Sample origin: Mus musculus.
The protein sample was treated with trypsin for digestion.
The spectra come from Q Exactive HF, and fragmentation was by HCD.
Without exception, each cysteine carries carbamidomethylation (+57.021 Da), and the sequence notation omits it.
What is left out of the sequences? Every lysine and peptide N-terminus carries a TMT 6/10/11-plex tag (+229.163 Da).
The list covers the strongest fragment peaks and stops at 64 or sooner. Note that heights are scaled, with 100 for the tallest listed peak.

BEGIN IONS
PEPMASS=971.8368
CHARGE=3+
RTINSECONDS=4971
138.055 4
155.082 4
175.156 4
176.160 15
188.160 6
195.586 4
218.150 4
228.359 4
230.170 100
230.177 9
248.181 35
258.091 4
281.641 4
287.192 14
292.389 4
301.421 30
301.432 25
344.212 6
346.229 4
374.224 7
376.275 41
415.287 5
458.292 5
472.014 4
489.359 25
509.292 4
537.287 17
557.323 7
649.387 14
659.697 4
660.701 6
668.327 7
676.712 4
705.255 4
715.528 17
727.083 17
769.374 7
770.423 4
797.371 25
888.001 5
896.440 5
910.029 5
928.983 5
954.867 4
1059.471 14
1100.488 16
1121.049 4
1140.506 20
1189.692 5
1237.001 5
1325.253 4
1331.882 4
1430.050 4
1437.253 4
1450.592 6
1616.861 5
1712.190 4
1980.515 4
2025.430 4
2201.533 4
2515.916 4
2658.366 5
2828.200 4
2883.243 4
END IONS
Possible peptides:
* GSYMEVEDNRSQVETEDLILK	0.99
Modified residues: only the fixed ones | Formula: C119[13C]8H207N29[15N]2O44S | Precursor mass error: +1.5 ppm | Matched intensity: 46% | Backbone bonds with an ion: 11 of 20 | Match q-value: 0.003 | Source protein: Aquaporin-4 (Aqp4, P55088) | Location: 275-295 | Species: Mus musculus | Order not fixed by the main ion series: E7-D8, N9-V13, E14-D17
Peaks accounted for: 230.170 = intact tag | 287.192 = b1 | 346.229 = a2 | 374.224 = b2 | 376.275 = y1 | 489.359 = y2 | 509.292 = a3 | 537.287 = b3 | 668.327 = b4 | 715.528 = y4 | 769.374 = a5 | 797.371 = b5 | 896.440 = b6 | 1140.506 = b8 | 1189.692 = y8